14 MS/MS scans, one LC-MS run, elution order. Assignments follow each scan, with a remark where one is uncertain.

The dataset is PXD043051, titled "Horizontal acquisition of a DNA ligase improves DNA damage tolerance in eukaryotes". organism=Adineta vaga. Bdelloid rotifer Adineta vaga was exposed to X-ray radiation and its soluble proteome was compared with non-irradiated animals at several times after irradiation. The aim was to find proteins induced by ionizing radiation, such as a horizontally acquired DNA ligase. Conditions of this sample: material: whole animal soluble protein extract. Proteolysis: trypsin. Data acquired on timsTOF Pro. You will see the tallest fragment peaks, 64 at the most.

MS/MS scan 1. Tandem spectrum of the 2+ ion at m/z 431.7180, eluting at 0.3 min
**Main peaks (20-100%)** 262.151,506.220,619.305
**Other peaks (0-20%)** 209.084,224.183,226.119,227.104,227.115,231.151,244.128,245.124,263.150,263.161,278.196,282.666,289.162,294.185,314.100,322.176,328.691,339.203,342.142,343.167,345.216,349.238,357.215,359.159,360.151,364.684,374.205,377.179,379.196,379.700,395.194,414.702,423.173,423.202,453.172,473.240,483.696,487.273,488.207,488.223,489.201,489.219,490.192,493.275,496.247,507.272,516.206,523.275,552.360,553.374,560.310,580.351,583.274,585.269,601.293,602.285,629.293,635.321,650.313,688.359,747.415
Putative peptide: DKLEDSR, 0.85
Calculated mass: 861.4192 Da; Matched intensity: 74%; Cleavages seen: 5 of 6
Marked peaks:
| m/z | ion |
|---|---|
| 619.305 | y5 |
| 506.220 | y4 |
| 262.151 | y2 |
| 602.285 | y5-NH3 |
| 377.179 | y3 |
| 601.293 | b5 |
| 226.119 | b2-H2O |
| 357.215 | b3 |
| 374.205 | y6^2+ |
| 244.128 | b2 |
| 245.124 | y2-NH3 |
| 339.203 | b3-H2O |
| 583.274 | b5-H2O |
| 360.151 | y3-NH3 |
| 489.201 | y4-NH3 |
| 227.104 | b2-NH3 |
| 423.202 | precursor-NH3^2+ |
| 488.207 | y4-H2O |

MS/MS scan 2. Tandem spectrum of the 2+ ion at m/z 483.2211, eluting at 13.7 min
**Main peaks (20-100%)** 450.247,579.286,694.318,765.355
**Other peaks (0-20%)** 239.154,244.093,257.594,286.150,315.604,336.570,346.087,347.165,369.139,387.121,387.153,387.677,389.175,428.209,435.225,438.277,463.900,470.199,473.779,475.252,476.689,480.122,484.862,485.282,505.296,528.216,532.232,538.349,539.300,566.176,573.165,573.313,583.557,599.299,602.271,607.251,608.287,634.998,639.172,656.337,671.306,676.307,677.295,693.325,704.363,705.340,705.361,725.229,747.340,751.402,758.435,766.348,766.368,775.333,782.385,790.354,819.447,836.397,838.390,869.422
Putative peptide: EAADEFQR, 0.95
Calculated mass: 964.4250 Da; Matched intensity: 42%; Cleavages seen: 5 of 7
Marked peaks:
| m/z | ion |
|---|---|
| 765.355 | y6 |
| 694.318 | y5 |
| 579.286 | y4 |
| 450.247 | y3 |
| 676.307 | y5-H2O |
| 369.139 | b4-H2O |
| 747.340 | y6-H2O |
| 286.150 | y2-NH3 |
| 836.397 | y7 |
| 677.295 | y5-NH3 |
| 387.153 | b4 |

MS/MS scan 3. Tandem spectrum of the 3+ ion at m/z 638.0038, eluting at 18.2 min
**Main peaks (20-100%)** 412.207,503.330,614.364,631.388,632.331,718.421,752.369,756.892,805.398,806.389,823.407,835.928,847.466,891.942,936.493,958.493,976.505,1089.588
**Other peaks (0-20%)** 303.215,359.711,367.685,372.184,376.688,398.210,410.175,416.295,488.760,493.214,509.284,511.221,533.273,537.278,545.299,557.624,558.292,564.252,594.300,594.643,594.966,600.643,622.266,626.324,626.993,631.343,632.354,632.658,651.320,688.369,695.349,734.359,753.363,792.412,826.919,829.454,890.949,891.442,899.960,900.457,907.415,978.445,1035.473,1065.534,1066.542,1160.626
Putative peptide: no reliable match

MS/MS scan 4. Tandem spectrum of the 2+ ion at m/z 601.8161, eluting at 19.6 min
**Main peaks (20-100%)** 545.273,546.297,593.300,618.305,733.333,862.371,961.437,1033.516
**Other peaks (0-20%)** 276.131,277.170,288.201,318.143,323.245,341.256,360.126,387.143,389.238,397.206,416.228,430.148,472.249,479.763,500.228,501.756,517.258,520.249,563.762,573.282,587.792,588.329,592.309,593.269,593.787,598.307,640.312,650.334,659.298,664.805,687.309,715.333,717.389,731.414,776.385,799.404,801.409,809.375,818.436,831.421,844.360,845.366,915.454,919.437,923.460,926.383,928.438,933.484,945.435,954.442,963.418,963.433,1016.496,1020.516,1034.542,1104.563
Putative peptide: IKVEDTPMNR, 0.98
Calculated mass: 1201.6125 Da; Matched intensity: 50%; Cleavages seen: 6 of 9
Marked peaks:
| m/z | ion |
|---|---|
| 961.437 | y8 |
| 862.371 | y7 |
| 733.333 | y6 |
| 618.305 | y5 |
| 545.273 | y9^2+ |
| 593.300 | precursor-NH3^2+ |
| 517.258 | y4 |
| 341.256 | b3 |
| 500.228 | y4-NH3 |
| 323.245 | b3-H2O |
| 845.366 | y7-H2O 13C |
| 844.360 | y7-H2O |

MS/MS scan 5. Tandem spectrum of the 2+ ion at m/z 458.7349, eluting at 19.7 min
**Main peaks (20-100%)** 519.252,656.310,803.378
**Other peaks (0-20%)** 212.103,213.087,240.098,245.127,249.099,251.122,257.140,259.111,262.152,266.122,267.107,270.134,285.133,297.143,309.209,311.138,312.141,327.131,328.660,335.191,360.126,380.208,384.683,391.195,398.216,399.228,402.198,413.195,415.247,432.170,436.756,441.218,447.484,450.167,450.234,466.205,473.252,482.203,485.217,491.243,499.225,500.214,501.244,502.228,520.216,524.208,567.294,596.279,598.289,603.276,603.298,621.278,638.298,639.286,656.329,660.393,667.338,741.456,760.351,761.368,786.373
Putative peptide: unknown

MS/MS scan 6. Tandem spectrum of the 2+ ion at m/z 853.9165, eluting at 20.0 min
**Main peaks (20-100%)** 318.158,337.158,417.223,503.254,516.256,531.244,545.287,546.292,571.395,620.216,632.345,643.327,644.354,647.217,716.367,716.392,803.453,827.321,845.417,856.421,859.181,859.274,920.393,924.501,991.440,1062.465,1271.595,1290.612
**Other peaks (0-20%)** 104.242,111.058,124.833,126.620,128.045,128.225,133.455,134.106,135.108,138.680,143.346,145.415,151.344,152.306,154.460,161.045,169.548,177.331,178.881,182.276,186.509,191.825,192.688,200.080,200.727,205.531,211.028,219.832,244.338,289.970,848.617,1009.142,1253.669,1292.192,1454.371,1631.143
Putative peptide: unknown

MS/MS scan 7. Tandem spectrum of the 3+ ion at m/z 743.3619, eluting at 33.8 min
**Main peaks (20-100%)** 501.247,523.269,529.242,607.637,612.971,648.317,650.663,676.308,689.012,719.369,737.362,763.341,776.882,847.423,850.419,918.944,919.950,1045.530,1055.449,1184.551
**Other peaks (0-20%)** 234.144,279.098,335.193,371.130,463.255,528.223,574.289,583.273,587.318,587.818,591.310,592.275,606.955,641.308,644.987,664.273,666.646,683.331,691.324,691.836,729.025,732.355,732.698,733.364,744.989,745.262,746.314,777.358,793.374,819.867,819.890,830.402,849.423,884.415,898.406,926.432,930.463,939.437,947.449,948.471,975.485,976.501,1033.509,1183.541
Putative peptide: no confident match

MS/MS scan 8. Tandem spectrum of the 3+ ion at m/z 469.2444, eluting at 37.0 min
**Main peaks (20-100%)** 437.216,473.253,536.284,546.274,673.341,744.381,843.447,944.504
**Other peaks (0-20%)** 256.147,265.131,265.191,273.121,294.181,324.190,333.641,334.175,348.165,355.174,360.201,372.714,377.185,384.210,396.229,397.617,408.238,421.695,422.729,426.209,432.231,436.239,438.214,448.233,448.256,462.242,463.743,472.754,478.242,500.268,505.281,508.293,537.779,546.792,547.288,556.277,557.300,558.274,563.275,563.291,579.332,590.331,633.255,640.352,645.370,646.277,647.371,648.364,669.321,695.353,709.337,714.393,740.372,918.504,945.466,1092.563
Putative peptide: ADKFTVAHVFDR, 0.95
Calculated mass: 1404.7150 Da; Matched intensity: 44%; Cleavages seen: 6 of 11
Marked peaks:
| m/z | ion |
|---|---|
| 536.284 | y4 |
| 744.381 | y6 |
| 673.341 | y5 |
| 843.447 | y7 |
| 437.216 | y3 |
| 944.504 | y8 |
| 462.242 | b4 |
| 463.743 | y8-H2O^2+ |
| 563.275 | b5 |
| 537.779 | y9-NH3^2+ |
| 472.754 | y8^2+ |
| 273.121 | y2-NH3 |

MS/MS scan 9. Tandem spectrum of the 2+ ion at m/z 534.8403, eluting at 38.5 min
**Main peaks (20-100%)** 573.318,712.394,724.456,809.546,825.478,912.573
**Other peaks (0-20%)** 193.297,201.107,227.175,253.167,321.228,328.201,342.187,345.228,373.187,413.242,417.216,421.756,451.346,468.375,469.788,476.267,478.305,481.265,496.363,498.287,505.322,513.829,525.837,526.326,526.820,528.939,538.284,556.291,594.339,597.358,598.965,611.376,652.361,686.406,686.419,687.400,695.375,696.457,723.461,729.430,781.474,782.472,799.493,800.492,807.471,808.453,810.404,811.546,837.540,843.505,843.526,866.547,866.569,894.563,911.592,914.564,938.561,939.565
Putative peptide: LIIRPMIGR, 0.99
Calculated mass: 1067.6638 Da; Matched intensity: 72%; Cleavages seen: 8 of 8
Marked peaks:
| m/z | ion |
|---|---|
| 825.478 | y7-NH3 |
| 573.318 | y5 |
| 712.394 | y6-NH3 |
| 724.456 | b6 |
| 809.546 | a7 |
| 939.565 | y8-NH3 13C |
| 938.561 | y8-NH3 |
| 556.291 | y5-NH3 |
| 526.326 | precursor-NH3^2+ |
| 837.540 | b7 |
| 894.563 | b8 |
| 496.363 | b4 |
| 413.242 | y7-NH3^2+ |
| 476.267 | y4 |
| 696.457 | a6 |
| 498.287 | internal IRPM |
| 227.175 | b2 |
| 866.569 | a8 |
| 525.837 | precursor-H2O^2+ |
| 328.201 | y3-NH3 |
| 421.756 | y7^2+ |
| 342.187 | internal PMI |
| 345.228 | y3 |
| 729.430 | y6 |
| 469.788 | y8-NH3^2+ |
| 478.305 | y8^2+ |

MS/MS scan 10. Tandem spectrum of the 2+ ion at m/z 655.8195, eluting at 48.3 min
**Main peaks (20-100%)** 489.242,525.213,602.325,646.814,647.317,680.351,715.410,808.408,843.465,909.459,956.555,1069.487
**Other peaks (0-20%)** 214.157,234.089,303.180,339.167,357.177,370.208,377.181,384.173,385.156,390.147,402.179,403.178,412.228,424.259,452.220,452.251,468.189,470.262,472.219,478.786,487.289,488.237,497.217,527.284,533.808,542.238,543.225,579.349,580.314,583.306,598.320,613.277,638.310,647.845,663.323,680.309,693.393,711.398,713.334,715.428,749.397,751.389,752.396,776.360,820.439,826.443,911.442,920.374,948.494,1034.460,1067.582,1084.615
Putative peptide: QLC[Carbamidomethyl]TGAPGFGFR, 0.99
Calculated mass: 1309.6237 Da; Matched intensity: 45%; Cleavages seen: 5 of 11
Marked peaks:
| m/z | ion |
|---|---|
| 680.351 | y6 |
| 808.408 | y8 |
| 647.317 | precursor-H2O^2+ 13C |
| 909.459 | y9 |
| 646.814 | precursor-H2O^2+ |
| 1069.487 | y10 |
| 385.156 | b3-NH3 |
| 751.389 | y7 |
| 214.157 | a2 |
| 384.173 | b3-H2O |
| 543.225 | b5-NH3 |
| 542.238 | b5-H2O |
| 613.277 | b6-H2O |
| 663.323 | y6-NH3 |
| 390.147 | internal C[Carbamidomethyl]TGA |
| 402.179 | b3 |

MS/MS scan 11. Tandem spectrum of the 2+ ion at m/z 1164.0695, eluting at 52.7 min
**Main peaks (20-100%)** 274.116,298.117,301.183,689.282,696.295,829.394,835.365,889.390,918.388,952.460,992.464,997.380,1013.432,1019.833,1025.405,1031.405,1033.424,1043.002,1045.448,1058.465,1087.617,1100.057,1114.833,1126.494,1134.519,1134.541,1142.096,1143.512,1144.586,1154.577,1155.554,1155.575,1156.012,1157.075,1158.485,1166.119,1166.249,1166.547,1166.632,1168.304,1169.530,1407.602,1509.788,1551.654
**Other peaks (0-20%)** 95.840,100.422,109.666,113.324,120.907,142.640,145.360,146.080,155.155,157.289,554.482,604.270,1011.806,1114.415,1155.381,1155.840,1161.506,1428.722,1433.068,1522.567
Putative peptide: no reliable match

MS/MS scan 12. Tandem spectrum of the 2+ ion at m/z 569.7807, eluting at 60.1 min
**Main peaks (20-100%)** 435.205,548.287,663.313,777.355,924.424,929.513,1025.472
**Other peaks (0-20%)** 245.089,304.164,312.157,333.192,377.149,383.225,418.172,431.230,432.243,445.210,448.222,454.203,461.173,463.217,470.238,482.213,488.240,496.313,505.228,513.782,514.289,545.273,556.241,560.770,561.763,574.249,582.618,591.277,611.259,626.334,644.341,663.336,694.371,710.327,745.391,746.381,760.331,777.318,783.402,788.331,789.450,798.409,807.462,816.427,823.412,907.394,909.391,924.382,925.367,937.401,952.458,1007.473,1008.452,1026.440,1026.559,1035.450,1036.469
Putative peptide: LTFNDLMER, 0.99
Calculated mass: 1137.5488 Da; Matched intensity: 58%; Cleavages seen: 7 of 8
Marked peaks:
| m/z | ion |
|---|---|
| 924.424 | y7 |
| 777.355 | y6 |
| 663.313 | y5 |
| 1025.472 | y8 |
| 548.287 | y4 |
| 435.205 | y3 |
| 760.331 | y6-NH3 |
| 907.394 | y7-NH3 |
| 1008.452 | y8-NH3 |
| 304.164 | y2 |
| 591.277 | b5 |
| 418.172 | y3-NH3 |
| 454.203 | y7-NH3^2+ |
| 377.149 | internal FND |
| 574.249 | b5-NH3 |
Further peaks fit a co-eluting peptide: LPIATPVDWK (2+), giving y2 333.192, y3 448.222, b5 496.313, y5 644.341, y6 745.391, b8 807.462, y7 816.427, y8 929.513, y9 1026.559

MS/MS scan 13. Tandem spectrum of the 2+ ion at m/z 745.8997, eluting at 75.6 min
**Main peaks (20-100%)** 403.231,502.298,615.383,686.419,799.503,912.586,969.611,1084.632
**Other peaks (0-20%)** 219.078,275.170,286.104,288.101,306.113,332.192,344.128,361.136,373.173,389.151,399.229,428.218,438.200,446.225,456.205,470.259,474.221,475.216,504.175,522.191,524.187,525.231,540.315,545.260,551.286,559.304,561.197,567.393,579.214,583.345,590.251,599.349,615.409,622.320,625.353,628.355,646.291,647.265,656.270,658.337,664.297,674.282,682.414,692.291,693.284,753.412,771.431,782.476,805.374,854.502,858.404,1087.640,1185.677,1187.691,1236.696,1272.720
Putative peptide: SLSTDGMLAIVAGQK, 0.75
Marked peaks:
| m/z | ion |
|---|---|
| 799.503 | y8 |
| 686.419 | y7 |
| 403.231 | y4 |
| 615.383 | y6 |
| 502.298 | y5 |
| 674.282 | b7-H2O |
| 332.192 | y3 |
| 361.136 | internal STDG |
| 664.297 | a7 |
| 692.291 | b7 |
| 275.170 | y2 |
| 782.476 | y8-NH3 |
| 805.374 | b8 |
| 858.404 | b9-H2O |

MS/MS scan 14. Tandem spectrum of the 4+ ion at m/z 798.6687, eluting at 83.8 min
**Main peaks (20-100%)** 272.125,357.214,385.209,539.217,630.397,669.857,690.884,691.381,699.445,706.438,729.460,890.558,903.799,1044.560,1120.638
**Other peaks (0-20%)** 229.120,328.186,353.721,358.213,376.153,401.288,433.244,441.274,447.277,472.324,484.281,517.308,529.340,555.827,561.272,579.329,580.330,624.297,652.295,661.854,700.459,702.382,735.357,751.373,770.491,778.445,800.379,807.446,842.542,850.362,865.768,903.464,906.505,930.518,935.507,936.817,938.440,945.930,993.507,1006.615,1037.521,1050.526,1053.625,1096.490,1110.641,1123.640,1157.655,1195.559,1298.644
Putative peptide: unidentified